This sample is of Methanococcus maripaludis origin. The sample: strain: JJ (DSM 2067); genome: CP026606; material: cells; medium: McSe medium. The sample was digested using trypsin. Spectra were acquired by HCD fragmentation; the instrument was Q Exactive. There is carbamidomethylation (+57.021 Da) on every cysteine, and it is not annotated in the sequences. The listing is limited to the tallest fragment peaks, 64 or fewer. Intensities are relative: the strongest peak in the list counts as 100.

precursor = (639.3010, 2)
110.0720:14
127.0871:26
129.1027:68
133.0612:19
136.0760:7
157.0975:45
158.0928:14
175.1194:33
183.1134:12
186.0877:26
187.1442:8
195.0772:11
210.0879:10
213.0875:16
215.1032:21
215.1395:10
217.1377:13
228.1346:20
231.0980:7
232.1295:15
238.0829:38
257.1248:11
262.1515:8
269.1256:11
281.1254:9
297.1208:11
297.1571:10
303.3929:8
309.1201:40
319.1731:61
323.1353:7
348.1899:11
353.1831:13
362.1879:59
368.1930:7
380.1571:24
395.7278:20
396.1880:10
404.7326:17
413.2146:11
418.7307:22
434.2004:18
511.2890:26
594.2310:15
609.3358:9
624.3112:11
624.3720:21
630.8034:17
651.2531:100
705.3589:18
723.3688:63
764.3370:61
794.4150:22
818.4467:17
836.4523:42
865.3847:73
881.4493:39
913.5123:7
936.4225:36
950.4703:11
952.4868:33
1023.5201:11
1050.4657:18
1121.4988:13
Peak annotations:
- 175.1194: y1
- 262.1515: y2
- 319.1731: y3
- 434.2004: y4
- 594.2310: y5
- 651.2531: y6
- 764.3370: y7
- 865.3847: y8
- 936.4225: y9
- 1050.4657: y10
- 1121.4988: y11
- 157.0975: b2
- 228.1346: b3
- 413.2146: b5
- 158.0928: y1-NH3
- 396.1880: b5-NH3
- 609.3358: b7-H2O
- 129.1027: a2
- 186.0877: int. AN
- 187.1442: int. TL-CO
- 215.1395: int. TL
- 257.1248: int. ANA
Proposed sequence: GVANATLGCN(deam)GSR
Confidence: very strong
Elemental formula: C49H84N18O20S | Precursor mass error: +3.5 ppm | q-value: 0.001